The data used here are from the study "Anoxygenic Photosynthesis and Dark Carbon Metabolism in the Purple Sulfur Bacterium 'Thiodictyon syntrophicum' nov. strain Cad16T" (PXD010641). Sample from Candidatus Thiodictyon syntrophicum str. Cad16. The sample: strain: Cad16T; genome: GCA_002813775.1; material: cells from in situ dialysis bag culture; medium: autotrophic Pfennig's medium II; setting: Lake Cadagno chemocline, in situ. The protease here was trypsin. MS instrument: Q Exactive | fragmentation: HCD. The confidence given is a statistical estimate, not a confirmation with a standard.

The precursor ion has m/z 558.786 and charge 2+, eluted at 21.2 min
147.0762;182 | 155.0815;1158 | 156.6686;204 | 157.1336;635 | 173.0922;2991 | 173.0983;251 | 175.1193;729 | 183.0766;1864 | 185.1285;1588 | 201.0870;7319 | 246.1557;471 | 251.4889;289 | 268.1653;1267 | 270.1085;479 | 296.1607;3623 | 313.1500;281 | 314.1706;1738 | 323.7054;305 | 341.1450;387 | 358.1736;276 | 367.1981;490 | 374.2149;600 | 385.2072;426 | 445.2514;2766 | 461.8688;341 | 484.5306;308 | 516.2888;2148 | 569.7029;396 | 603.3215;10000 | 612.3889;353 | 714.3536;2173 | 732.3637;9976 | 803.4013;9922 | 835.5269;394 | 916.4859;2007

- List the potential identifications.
  EALAESAAQAR
Assignment confidence: 99%

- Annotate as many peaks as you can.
    157.1336 int AL-CO
  173.0922 a2
  175.1193 y1
  183.0766 b2-H2O
  185.1285 int AL
  201.0870 b2
  246.1557 y2
  296.1607 b3-H2O
  314.1706 b3
  358.1736 y7-NH3^2
  367.1981 b4-H2O
  374.2149 y3
  385.2072 b4
  445.2514 y4
  516.2888 y5
  603.3215 y6
  714.3536 y7-H2O
  732.3637 y7
  803.4013 y8
  916.4859 y9

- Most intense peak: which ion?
  m/z 603.3215 is labelled y6, which refers to the last 6 residues (SAAQAR), charge 1+.

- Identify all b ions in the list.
  b2, b3 and b4.

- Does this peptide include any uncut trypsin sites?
  No, none.

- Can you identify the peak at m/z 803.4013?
  m/z 803.4013 corresponds to y8, i.e. the last 8 residues (AESAAQAR), charge 1+.